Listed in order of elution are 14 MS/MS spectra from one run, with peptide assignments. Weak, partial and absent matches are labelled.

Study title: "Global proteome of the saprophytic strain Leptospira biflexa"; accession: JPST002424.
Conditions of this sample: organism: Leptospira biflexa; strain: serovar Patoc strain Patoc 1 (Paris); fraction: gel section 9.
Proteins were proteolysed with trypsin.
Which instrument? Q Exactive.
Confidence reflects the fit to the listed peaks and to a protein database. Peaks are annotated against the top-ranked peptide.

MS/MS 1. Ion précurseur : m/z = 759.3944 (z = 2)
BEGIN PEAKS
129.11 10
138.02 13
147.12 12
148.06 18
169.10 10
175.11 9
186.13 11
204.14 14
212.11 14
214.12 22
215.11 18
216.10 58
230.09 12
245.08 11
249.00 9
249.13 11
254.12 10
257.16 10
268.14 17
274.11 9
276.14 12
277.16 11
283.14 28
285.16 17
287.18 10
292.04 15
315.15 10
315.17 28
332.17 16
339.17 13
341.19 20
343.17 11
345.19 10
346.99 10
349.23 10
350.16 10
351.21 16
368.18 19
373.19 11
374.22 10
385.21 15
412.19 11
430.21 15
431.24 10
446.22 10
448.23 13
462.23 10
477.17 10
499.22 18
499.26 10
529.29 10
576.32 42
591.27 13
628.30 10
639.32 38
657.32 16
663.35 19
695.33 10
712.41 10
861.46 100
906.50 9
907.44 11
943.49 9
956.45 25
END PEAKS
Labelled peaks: 147.12: y1 +K; 204.14: y2 +G; 351.21: y3 +F; 576.32: y6 +PGA; 663.35: y7 +S; 861.46: y9 +PT; 431.24: y9^2+; 216.10: b3 +SAG; 315.17: b4 +V; 430.21: b5 +D; 657.32: b7 +NL; 129.11: y1-18; 462.23: y5-17; 412.19: b5-18; 639.32: b7-18; 287.18: a4; 276.14: int. GAF; 343.17: int. DNL; 373.19: int. PGAF
Sequences that fit:
1) SAGVDNLPTSPGAFGK [very high, 99%]

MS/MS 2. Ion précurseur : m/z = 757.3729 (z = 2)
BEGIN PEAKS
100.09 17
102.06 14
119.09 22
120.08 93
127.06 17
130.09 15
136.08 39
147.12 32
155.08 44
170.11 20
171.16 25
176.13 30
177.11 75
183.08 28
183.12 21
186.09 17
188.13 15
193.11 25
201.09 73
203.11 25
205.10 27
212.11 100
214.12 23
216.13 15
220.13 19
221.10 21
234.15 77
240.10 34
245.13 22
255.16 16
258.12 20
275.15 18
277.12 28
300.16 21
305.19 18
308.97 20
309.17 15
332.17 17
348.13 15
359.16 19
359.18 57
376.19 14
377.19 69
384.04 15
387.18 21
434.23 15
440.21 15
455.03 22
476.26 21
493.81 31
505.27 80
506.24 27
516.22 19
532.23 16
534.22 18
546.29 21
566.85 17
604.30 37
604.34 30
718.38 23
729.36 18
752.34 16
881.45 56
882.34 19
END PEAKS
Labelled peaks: 147.12: y1 +K; 234.15: y2 +S; 305.19: y3 +A; 434.23: y4 +E; 505.27: y5 +A; 604.34: y6 +V; 718.38: y7 +N; 881.45: y8 +Y; 201.09: b2 +EA; 258.12: b3 +G; 534.22: b5 +FE; 130.09: y1-17; 216.13: y2-18; 546.29: y10-18^2+; 183.08: b2-18; 240.10: b3-18; 387.18: b4-18; 516.22: b5-18; 102.06: a1; 506.24: a5; 300.16: int. VAE; 359.16: int. AEAS; 376.19: int. FEV; 377.19: int. VYN; 476.26: int. VYNV; 120.08: F immonium; 136.08: Y immonium
Sequences that fit:
1) EAGFEVYNVAEASK [very high, 99%]

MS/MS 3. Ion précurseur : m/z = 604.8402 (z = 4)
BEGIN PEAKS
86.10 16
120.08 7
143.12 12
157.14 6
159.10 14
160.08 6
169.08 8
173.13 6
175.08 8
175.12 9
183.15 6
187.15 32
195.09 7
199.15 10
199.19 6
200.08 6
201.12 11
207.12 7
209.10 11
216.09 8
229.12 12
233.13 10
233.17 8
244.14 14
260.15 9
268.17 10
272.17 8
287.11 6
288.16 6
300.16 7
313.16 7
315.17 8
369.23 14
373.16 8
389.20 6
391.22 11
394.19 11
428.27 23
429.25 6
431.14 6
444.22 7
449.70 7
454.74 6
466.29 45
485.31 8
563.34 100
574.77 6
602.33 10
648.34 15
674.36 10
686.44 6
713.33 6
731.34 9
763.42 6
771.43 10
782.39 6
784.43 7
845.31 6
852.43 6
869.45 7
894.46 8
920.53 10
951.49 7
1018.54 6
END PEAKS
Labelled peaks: 175.12: y1 +R; 369.23: y3 +PP; 466.29: y4 +P; 563.34: y5 +P; 763.42: y22^3+; 869.45: b9; 852.43: b9-17; 300.16: int. ELG; 86.10: L/I immonium
Sequences that fit:
1) KPDELGATGSKLEVVSLEPPPPR [high, 90%]

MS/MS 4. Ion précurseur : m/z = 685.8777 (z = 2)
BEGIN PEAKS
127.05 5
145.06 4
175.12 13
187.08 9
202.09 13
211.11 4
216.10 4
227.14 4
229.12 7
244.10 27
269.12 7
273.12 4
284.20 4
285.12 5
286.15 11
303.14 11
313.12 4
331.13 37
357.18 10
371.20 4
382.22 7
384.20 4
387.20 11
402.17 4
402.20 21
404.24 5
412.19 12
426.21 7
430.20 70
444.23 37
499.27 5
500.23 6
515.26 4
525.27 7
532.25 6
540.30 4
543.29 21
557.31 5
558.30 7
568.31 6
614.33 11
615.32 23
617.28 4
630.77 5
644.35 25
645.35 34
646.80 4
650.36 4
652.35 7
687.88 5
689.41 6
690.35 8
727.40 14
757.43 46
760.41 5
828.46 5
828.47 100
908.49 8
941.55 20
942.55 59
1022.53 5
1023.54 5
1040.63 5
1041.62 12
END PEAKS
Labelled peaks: 175.12: y1 +R; 387.20: y3 +PD; 444.23: y4 +G; 557.31: y5 +L; 644.35: y6 +S; 757.43: y7 +I; 828.46: y8 +A; 941.55: y9 +I; 1040.63: y10 +V; 145.06: b2 +SG; 202.09: b3 +G; 331.13: b4 +E; 430.20: b5 +V; 543.29: b6 +I; 614.33: b7 +A; 727.40: b8 +I; 273.12: y2-17; 426.21: y4-18; 127.05: b2-18; 313.12: b4-18; 412.19: b5-18; 525.27: b6-18; 303.14: a4; 402.20: a5; 187.08: int. GE; 211.11: int. EV-18; 229.12: int. EV; 244.10: int. GGE; 284.20: int. VIA; 286.15: int. GEV
Sequences that fit:
1) SGGEVIAISLGPDR [very high, 99%]

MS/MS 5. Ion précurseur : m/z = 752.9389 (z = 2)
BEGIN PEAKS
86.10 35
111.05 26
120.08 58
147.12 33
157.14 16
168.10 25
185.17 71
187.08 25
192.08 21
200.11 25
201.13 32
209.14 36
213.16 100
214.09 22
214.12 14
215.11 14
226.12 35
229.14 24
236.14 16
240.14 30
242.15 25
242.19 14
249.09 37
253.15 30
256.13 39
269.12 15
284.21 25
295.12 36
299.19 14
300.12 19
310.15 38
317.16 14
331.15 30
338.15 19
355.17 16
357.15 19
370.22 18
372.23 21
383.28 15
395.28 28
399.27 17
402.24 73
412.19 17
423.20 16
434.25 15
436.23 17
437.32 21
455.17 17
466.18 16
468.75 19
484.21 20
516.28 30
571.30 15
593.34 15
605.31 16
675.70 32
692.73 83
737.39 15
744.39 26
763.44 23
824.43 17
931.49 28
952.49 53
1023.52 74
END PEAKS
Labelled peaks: 593.34: y5; 737.39: y7 +GS; 824.43: y8 +S; 952.49: y10 +GA; 1023.52: y11 +A; 213.16: b2 +LV; 299.19: y3-18; 185.17: a2; 242.15: int. GLA
Sequences that fit:
1) LVVGLAGASGSIYAAR [high, 90%]

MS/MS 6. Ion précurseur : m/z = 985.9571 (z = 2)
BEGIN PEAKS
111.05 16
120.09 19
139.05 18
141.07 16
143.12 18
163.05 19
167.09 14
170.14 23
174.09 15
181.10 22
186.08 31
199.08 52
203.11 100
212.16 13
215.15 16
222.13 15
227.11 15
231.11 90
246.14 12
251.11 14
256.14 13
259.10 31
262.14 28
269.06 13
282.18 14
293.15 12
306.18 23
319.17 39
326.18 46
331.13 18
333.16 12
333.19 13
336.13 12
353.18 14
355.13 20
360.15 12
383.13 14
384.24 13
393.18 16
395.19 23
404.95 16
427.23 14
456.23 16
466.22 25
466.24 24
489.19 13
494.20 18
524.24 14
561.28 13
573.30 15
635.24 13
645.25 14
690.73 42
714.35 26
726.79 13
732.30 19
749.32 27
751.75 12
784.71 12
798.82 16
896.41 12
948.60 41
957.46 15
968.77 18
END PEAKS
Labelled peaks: 262.14: y2 +DK; 319.17: y3 +G; 466.24: y4 +F; 714.35: y6 +TF; 231.11: b2 +TE; 360.15: b3 +E; 203.11: a2; 326.18: int. EPV; 331.13: int. ENS
Sequences that fit:
1) TEEPVEENSELTFFGDK [high, 90%]

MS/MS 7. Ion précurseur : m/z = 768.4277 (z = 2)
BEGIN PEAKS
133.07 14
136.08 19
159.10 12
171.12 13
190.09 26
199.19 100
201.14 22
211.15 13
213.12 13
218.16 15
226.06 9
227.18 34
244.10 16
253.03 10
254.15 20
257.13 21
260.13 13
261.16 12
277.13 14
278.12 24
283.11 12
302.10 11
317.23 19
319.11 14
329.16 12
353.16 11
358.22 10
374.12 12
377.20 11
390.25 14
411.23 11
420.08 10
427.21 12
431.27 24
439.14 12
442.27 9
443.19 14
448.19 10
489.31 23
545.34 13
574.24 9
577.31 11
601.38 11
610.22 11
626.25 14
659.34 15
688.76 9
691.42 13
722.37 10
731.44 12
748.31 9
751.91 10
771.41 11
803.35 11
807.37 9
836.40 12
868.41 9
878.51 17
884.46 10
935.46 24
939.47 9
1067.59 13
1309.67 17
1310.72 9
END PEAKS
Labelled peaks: 218.16: y2 +AK; 390.25: y4 +AT; 489.31: y5 +V; 731.44: y7 +EI; 878.51: y8 +F; 1309.67: y12; 227.18: b2 +LI; 199.19: a2
Sequences that fit:
1) LIDQSTFEIVATAK [high, 90%]

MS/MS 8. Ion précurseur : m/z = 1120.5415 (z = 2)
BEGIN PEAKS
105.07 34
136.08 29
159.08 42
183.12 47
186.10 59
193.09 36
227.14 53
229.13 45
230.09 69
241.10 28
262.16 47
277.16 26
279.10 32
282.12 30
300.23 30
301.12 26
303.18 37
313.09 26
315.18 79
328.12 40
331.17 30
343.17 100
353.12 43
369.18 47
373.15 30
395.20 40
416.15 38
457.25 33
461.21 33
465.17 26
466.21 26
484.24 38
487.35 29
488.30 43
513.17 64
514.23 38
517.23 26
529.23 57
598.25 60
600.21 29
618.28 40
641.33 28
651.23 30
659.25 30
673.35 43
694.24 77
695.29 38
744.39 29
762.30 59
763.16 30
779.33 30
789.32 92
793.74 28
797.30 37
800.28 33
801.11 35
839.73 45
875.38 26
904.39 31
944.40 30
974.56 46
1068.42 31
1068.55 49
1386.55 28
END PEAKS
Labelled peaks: 488.30: y4; 974.56: y9; 343.17: b3 +LDN; 529.23: b5 +AD; 789.32: b7-18; 315.18: a3
Sequences that fit:
1) LDNADDYISDSGGLTSQELVK [low, 60%]

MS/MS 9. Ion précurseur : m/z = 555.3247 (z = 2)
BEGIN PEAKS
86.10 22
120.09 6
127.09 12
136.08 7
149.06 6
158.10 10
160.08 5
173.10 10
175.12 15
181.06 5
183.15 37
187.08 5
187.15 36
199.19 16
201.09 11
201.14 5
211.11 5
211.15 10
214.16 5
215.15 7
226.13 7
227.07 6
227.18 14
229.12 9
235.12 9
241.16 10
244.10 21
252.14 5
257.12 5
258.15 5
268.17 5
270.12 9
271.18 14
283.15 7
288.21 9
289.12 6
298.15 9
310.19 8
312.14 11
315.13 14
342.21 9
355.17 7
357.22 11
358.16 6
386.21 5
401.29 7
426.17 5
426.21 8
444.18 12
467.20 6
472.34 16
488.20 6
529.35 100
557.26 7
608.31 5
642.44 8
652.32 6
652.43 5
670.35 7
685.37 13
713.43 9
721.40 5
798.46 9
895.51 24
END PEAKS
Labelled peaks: 310.19: y2 +YK; 685.37: y5 +IDF; 798.46: y6 +L; 895.51: y7 +P; 215.15: b2 +TL; 187.15: a2; 86.10: L/I immonium; 120.09: F immonium
Sequences that fit:
1) TLPLIDFYK [high, 90%]

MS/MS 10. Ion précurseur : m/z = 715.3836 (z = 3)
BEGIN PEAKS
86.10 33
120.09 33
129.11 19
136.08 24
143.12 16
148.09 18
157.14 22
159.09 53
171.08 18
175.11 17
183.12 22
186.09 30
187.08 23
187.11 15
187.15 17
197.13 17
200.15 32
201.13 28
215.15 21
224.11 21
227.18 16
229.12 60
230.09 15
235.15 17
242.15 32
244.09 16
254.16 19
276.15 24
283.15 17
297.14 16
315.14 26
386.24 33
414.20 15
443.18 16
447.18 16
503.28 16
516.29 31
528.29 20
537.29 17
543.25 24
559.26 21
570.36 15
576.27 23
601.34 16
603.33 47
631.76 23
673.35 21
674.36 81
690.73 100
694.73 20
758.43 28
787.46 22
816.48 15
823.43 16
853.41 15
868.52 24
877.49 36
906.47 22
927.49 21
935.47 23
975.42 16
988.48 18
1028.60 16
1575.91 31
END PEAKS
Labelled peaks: 516.29: y4; 603.33: y5 +S; 674.36: y6 +A; 787.46: y7 +L; 1028.60: y10 +GAI; 229.12: b2 +VE; 988.48: b9; 758.43: y14-18^2+; 201.13: a2; 242.15: int. GAI; 86.10: L/I immonium
Sequences that fit:
1) VEVEGPTEFQGAILASVNQR [high, 90%]

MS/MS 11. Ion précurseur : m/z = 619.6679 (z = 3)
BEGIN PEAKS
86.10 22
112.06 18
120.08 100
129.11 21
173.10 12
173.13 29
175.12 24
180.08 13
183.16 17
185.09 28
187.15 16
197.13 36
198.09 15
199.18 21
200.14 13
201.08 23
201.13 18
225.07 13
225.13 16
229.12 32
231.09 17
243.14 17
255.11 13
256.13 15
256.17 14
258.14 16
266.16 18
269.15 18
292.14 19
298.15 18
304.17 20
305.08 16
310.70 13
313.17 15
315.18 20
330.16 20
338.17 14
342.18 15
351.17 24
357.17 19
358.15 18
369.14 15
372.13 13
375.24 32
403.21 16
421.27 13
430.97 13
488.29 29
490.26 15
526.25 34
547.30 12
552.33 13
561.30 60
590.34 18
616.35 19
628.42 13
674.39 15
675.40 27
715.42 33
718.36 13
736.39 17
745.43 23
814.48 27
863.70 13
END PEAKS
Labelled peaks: 175.12: y1 +R; 375.24: y3 +SI; 490.26: y4 +D; 561.30: y5 +A; 674.39: y6 +I; 745.43: y7 +A; 120.08: F immonium
Sequences that fit:
1) YYQVGVAPSFAIADSIR [high, 90%]

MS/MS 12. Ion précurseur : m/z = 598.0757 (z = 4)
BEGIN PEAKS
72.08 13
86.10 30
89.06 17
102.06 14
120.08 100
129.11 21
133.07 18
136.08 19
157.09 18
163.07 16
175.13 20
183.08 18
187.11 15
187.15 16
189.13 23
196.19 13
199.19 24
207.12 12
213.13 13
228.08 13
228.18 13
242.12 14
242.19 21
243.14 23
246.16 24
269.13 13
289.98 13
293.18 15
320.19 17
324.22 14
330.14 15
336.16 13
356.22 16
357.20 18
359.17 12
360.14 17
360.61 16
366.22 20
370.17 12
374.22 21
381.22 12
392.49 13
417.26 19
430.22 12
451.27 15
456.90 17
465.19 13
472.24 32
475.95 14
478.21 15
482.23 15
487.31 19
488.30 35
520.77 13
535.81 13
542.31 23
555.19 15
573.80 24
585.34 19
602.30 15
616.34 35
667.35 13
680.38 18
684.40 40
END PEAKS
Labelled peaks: 246.16: y2 +AR; 374.22: y3 +Q; 487.31: y4 +I; 616.34: y5 +E; 602.30: y15^3+; 585.34: b5; 293.18: b5^2+; 684.40: b6 +V; 357.20: y3-17; 667.35: b6-17; 199.19: a2; 330.14: int. DDV; 359.17: int. KDD; 451.27: int. SIHI; 472.24: int. IKDD; 72.08: V immonium; 86.10: L/I immonium; 102.06: E immonium; 120.08: F immonium
Sequences that fit:
1) IIKDDVFSSIHIEEFEIQAR [high, 90%]

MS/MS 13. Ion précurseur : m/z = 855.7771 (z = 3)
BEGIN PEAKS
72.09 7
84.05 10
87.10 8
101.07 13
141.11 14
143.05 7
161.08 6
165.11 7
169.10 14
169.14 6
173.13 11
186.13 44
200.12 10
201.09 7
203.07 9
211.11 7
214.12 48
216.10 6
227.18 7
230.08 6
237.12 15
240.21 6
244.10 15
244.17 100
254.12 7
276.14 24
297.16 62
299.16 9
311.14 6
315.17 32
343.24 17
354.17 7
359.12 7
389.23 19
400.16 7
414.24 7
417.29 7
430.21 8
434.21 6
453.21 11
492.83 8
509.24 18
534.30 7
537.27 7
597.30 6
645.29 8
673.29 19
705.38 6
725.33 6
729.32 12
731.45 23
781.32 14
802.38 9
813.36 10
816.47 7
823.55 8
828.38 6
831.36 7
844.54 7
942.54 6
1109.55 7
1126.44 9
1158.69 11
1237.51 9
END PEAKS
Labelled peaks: 244.17: y2 +PK; 343.24: y3 +V; 731.45: y6 +IFQ; 844.54: y7 +L; 1158.69: y10 +NEA; 214.12: b2 +NV; 315.17: b3 +T; 414.24: b4 +V; 297.16: b3-18; 186.13: a2; 201.09: int. EA; 227.18: int. LI; 244.10: int. NE; 276.14: int. FQ; 389.23: int. IFQ; 453.21: int. PPEE; 72.09: V immonium; 84.05: E-18 immonium; 101.07: Q immonium
Sequences that fit:
1) NVTVPPEEGYGTYNEALIFQVPK [high, 90%]

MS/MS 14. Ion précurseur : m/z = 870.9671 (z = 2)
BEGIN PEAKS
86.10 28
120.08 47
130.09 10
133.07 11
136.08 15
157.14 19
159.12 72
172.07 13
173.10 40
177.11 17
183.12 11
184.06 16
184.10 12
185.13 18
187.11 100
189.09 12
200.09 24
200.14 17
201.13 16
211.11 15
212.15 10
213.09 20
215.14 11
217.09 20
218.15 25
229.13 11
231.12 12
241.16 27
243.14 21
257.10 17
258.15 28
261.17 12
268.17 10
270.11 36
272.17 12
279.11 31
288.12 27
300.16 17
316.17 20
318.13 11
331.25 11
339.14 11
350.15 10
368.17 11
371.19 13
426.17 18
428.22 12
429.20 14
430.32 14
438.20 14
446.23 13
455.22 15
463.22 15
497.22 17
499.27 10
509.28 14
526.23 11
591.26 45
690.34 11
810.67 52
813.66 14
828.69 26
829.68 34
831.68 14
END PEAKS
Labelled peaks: 218.15: y2 +AK; 331.25: y3 +I; 430.32: y4 +V; 187.11: b2 +SV; 258.15: b3 +A; 200.14: y2-18; 201.13: y2-17; 159.12: a2; 270.11: int. AES-18; 288.12: int. AES; 300.16: int. VAE; 350.15: int. YDA; 426.17: int. FYD; 429.20: int. DALE; 497.22: int. FYDA; 120.08: F immonium; 136.08: Y immonium
Sequences that fit:
1) SVAESVFYDALEVIAK [high, 90%]